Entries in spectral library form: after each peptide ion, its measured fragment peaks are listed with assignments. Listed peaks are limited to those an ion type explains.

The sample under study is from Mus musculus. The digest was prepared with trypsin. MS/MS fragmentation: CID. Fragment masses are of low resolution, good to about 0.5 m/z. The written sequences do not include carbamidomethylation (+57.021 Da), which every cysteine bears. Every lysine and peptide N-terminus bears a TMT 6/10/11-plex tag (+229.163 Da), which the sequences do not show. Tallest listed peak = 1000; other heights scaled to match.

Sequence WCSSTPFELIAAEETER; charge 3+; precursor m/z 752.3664
[
(726.0,1000) b(10)++
(669.5,713) b(9)++
(761.5,620) b(11)++
(734.2,402) y(6)
(796.8,337) y(14)++ or b(12)++
(976.7,319) b(15)++
(861.7,251) b(13)++
(805.2,217) y(7)
(663.1,216) y(5) or b(3)
(735.3,142) y(6) 13C
(926.2,135) b(14)++
(716.2,130) y(6)-H2O
(534.2,125) y(4)
(806.3,124) y(7) 13C
(304.2,99) y(2)
(405.1,86) y(3)
(851.2,74) b(5)
(535.0,46) y(4) 13C
(918.2,37) y(8)
(852.3,34) b(5) 13C
(833.3,30) b(5)-H2O
]
Certainty: high, 99%

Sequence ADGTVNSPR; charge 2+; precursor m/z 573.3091
[
(730.2,1000) y(7)
(416.3,949) b(2)
(564.2,431) parent-H2O++
(874.3,321) b(7)
(787.5,293) b(6)
(673.3,223) y(6) or b(5)
(845.3,215) y(8)
(731.3,184) y(7) 13C
(301.3,105) b(1)
(473.2,105) b(3) or y(4)
(856.3,88) b(7)-H2O
(272.3,87) y(2)
(875.2,77) b(7) 13C
(971.4,70) b(8)
(359.2,48) y(3)
(417.3,30) b(2) 13C
]
Certainty: high, 99%

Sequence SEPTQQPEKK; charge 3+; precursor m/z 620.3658
[
(614.3,1000) parent-H2O+++
(707.4,786) y(8)++
(480.3,568) y(4)++
(772.1,454) y(9)++ or b(5)
(544.3,378) y(5)++
(446.1,347) b(2)
(607.9,339) y(6)++
(959.5,263) y(4)
(367.2,217) y(2)++
(900.2,181) b(6)
(644.1,112) b(4)
(535.4,109) y(5)-H2O++
(742.2,96) b(9)++
(376.2,82) y(1)
(1126.3,72) b(8)
(418.2,58) a(2)
(862.3,44) y(3)
(901.2,43) b(6) 13C
(317.2,42) b(1)
(733.4,41) y(2)
(626.1,34) b(4)-H2O
(658.7,33) y(7)++
]
Certainty: high, 99%

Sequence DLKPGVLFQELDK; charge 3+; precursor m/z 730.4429
[
(907.7,1000) b(12)++
(591.6,747) b(7)++
(793.7,733) b(10)++
(665.0,695) b(8)++
(376.2,467) y(1)
(850.3,390) b(11)++
(535.3,286) b(6)++
(604.3,282) y(3)
(1008.3,216) y(6)
(491.2,212) y(2)
(408.2,146) b(3)++
(815.3,136) b(3)
(861.2,135) y(5)
(688.1,127) y(10)++
(345.1,125) b(1)
(733.2,115) y(4)
(377.2,100) y(1) 13C
(605.2,99) y(3) 13C
(816.4,82) b(3) 13C
(844.3,79) y(5)-NH3
(866.6,76) y(11)++
(1374.5,63) y(10)
(1121.4,59) y(7)
(845.3,52) y(5)-NH3 13C
(492.1,52) y(2) 13C
(862.2,45) y(5) 13C
(734.1,43) y(4) 13C
(1068.4,43) b(6)
]
Certainty: high, 99%

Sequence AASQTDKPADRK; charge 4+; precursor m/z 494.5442
[
(391.7,1000) y(6)+++
(803.2,187) b(6)
(266.8,94) y(2)++
(459.3,86) b(3)
(804.4,77) b(6) 13C
(722.3,76) b(10)++
(580.9,42) b(7)++
(376.2,23) y(1)
]
Certainty: high, 99%